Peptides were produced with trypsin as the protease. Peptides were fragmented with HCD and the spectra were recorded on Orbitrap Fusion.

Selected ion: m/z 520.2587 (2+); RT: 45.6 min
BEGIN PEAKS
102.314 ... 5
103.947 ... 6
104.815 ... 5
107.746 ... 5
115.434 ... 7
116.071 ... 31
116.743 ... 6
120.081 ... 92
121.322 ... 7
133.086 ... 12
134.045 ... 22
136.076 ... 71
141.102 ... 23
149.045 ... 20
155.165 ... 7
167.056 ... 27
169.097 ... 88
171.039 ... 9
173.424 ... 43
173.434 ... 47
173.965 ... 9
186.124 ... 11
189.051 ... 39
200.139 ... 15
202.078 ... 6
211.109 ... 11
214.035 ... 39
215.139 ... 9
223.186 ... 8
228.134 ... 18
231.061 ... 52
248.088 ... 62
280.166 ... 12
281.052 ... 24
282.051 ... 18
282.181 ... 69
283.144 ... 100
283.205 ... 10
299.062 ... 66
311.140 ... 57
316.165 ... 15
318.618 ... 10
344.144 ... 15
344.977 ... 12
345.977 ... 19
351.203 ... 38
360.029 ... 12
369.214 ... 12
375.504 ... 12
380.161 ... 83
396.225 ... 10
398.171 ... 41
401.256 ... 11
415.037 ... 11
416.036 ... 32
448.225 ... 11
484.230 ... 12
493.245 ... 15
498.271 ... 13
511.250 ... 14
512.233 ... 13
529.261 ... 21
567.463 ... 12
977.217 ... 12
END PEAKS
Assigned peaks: y1 +D = 134.045, y2 +N = 248.088, y5 +PAL = 529.261, b2 +FY = 311.140, b3 +S = 398.171, b4 +L = 511.250, y2-NH3 = 231.061, y3-NH3 = 344.144, y5-NH3 = 512.233, b3-H2O = 380.161, b4-H2O = 493.245, a2 = 283.144, int PA-CO = 141.102, int PA = 169.097, int LN-CO = 200.139, int LN = 228.134, int LPA = 282.181, int SLPA = 369.214, int PALN = 396.225, imm. F = 120.081, imm. Y = 136.076
Likeliest peptide: FYSLPALND - 99%
Modified residues: none
Elemental formula: C49H70N10O15
Precursor mass error: +0.6 ppm
Explained intensity: 55%
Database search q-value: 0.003